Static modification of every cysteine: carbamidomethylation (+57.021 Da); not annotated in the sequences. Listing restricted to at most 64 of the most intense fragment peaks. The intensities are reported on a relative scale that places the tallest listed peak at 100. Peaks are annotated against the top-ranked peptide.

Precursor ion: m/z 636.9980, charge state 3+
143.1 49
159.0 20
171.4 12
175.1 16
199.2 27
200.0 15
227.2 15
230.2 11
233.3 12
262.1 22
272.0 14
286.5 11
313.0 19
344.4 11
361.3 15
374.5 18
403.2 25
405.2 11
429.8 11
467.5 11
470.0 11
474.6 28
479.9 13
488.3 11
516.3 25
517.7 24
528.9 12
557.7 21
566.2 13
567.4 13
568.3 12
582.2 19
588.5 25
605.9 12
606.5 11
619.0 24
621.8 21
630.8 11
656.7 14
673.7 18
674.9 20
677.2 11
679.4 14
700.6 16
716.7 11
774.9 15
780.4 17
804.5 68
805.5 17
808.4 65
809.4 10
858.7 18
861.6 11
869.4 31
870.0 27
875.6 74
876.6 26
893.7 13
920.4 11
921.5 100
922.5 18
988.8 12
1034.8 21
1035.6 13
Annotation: 175.1 [y1], 262.1 [y2], 361.3 [y3], 474.6 [y4], 566.2 [b4], 588.5 [y5], 679.4 [b5], 774.9 [b13²⁺], 804.5 [y7], 808.4 [b6], 809.4 [b6+i], 869.4 [y15²⁺], 875.6 [y8], 876.6 [y8+i], 921.5 [b7], 922.5 [b7+i], 988.8 [y9], 1034.8 [b8], 1035.6 [b8+i]
Best hit: (carb)-QQHEIELIASENIVSR (confidence 85%); or none of these (confidence 15%)
Modifications: carbamylation on the N-terminus; Chemical formula: C80H133N25O29; Error: +1.1 ppm; Explained intensity: 44%; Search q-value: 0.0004; From protein: Serine hydroxymethyltransferase (glyA, A9VYW6); Position in protein: 38-53; Species: Methylorubrum extorquens; Order not shown by the fragments: Q2-E4, S10-E11

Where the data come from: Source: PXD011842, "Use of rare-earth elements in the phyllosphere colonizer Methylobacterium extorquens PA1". The sample is from Methylorubrum extorquens PA1. Sample details: strain: PA1; material: bacterial cells. Digestion was done with trypsin. Instrument used: Orbitrap Fusion. Fragmentation used: HCD. Fragments were measured at unit resolution, so match them within 0.5 m/z.